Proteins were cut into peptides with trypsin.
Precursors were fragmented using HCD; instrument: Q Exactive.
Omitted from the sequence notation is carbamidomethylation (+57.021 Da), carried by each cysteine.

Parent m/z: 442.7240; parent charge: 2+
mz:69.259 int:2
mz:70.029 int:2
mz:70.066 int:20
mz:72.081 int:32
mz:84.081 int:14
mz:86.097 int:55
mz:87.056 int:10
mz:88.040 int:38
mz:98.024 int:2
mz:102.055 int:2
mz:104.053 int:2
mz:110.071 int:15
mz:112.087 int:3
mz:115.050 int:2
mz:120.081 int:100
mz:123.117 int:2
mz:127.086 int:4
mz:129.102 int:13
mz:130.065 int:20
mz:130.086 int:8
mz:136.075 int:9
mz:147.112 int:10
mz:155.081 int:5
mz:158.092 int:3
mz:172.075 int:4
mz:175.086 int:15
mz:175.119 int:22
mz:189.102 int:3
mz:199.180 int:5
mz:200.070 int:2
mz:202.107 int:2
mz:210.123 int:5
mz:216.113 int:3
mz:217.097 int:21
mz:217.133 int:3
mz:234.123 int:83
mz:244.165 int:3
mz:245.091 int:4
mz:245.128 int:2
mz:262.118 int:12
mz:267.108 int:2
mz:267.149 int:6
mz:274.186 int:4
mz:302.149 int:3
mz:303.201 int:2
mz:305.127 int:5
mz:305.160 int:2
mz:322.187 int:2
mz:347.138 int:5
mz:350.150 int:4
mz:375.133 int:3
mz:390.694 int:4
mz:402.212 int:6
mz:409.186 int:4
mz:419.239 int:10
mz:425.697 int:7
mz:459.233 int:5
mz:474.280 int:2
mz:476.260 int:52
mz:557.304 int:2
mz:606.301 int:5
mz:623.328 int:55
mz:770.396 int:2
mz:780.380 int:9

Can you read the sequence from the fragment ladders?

The precursor appears at m/z 442.7240 with charge 2+; its neutral mass is 883.433 Da.

The y ladder begins at 19.018 (water plus a proton) and is read from the C-terminus:
y1 175.119: +156.101 = R
y2 322.187: +147.068 = F
y3 419.239: +97.052 = P
y4 476.260: +57.021 = G
y5 623.328: +147.068 = F
y6 770.396: +147.068 = F
Beyond the last y ion, up to the whole peptide (MH+): 114.04 = N

Reading the b ions from the N-terminus, with a proton (1.007) as the start:
b2 262.118: +261.111 = a gap that could be F + N
b3 409.186: +147.068 = F

So the match is NFFGPFR, and its mass works out to 883.434 Da.

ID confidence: 0.99
Peaks accounted for: 70.066 -> P immonium, 87.056 -> a1, 112.087 -> R-NH3 immonium, 120.081 -> F immonium, 127.086 -> int(GP-CO), 155.081 -> int(GP), 158.092 -> y1-NH3, 175.119 -> y1, 217.133 -> int(PF-CO), 234.123 -> a2, 245.091 -> b2-NH3, 245.128 -> int(PF), 262.118 -> b2, 302.149 -> int(FGP), 305.160 -> y2-NH3, 322.187 -> y2, 402.212 -> y3-NH3, 409.186 -> b3, 419.239 -> y3, 459.233 -> y4-NH3, 476.260 -> y4, 606.301 -> y5-NH3, 623.328 -> y5, 770.396 -> y6